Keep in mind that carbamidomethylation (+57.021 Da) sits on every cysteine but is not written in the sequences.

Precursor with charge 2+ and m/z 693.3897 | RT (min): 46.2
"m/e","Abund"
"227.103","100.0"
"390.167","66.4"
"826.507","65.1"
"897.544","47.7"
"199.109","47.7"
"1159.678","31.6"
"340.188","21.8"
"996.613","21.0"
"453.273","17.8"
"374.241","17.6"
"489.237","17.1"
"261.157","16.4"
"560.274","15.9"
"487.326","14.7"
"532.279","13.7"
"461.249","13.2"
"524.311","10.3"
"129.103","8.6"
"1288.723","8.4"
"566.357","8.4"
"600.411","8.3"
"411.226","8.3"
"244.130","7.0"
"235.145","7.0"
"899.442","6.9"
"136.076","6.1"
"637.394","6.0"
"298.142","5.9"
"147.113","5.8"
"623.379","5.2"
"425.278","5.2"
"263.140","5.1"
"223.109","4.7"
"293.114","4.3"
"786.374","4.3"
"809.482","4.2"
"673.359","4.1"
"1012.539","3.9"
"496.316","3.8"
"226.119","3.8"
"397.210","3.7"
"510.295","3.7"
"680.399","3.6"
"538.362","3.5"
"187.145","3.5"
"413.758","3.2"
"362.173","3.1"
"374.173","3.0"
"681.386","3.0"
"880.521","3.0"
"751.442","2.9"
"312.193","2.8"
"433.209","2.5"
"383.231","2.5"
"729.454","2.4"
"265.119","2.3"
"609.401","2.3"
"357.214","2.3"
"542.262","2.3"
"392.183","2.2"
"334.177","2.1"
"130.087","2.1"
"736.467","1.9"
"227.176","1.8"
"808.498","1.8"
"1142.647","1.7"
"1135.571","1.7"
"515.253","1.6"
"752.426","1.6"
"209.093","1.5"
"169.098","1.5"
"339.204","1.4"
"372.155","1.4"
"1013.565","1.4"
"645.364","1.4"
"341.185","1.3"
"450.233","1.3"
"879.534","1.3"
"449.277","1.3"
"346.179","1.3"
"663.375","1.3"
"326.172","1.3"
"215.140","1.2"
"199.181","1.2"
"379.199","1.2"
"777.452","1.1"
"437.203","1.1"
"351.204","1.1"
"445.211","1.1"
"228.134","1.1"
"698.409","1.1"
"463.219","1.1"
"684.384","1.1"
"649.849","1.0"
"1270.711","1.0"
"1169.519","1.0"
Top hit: PEYVAPEIILNK (99%)
PTMs: none; Formula: C65H104N14O19; Intensity explained: 85%; Cleavages seen: 11 of 11; Source protein: cGMP-dependent protein kinase 1 (PRKG1, Q13976); Stretches of unproven order: none
Ion assignments: b2 (227.103); b3 (390.167); y7 (826.507); y8 (897.544); a2 (199.109); y10 (1159.678); PEI internal (340.188); y9 (996.613); PEII internal (453.273); y3 (374.241); b4 (489.237); y2 (261.157); b5 (560.274); y4 (487.326); a5 (532.279); y1-H2O (129.103); y11 (1288.723); PEIIL internal (566.357); y5 (600.411); APEI internal (411.226); y2-NH3 (244.130); YV-CO internal (235.145); imm(Y) (136.076); APE internal (298.142); y1 (147.113); YV internal (263.140); EY internal (293.114); b7 (786.374); y7-NH3 (809.482); b9 (1012.539); VAPE internal (397.210); PEIILN internal (680.399); y7++ (413.758); a3 (362.173); EYV-H2O internal (374.173); y8-NH3 (880.521); y6 (729.454); EY-CO internal (265.119); y3-NH3 (357.214); b5-H2O (542.262); EYV internal (392.183); YVA internal (334.177); y1-NH3 (130.087); II internal (227.176); y7-H2O (808.498); y10-NH3 (1142.647); b2-H2O (209.093); AP internal (169.098); b3-H2O (372.155); y8-H2O (879.534); y8++ (449.277); II-CO internal (199.181); LN internal (228.134); EYVA internal (463.219); precursor-H2O++ (684.384); y11-H2O (1270.711)

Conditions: Organism(s): Homo sapiens. How were the ions fragmented? By HCD.